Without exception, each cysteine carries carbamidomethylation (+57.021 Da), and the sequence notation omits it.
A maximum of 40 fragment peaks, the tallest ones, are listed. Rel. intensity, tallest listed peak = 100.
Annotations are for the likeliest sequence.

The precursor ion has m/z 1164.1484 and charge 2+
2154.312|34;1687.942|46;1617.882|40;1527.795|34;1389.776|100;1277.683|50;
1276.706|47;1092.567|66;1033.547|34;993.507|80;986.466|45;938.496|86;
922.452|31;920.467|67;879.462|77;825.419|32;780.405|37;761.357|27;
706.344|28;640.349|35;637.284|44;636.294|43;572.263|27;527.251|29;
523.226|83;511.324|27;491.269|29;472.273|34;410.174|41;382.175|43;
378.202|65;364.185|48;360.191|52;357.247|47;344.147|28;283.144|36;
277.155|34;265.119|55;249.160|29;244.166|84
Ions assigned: 244.166 -> y_2 +PK, 357.247 -> y_3 +I, 472.273 -> y_4 +D, 879.462 -> y_7 +PYF, 993.507 -> y_8 +N, 1092.567 -> y_9 +V, 1276.706 -> y_11 +IA, 1389.776 -> y_12 +L, 1687.942 -> y_15 +ANI, 277.155 -> b_2 +IY, 378.202 -> b_3 +T, 825.419 -> b_7, 938.496 -> b_8 +I, 360.191 -> b_3-H2O, 249.160 -> a_2, 265.119 -> internal YT, 364.185 -> internal TYV, 527.251 -> internal YTYV
Candidate peptides: {"IYTYVANILIAVNPYFDIPK": "highly likely"}
Mods: none; Molecular formula: C114H171N23O29; Calculated monoisotopic mass: 2326.2613 Da; Explained intensity: 54%; Source protein: Unconventional myosin-VI (MYO6, Q9UM54); Residues: 86-105; Species: Homo sapiens; Precursor neutral mass: 2326.282 Da; Order taken from the database: I1-Y2, Y4-V5, A6-N7, I10-A11, P14-F16, P19-K20

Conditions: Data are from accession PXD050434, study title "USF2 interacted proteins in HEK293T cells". Organism(s): Homo sapiens. The peptides result from digestion with trypsin. Data were collected with HCD fragmentation on Orbitrap Exploris 240.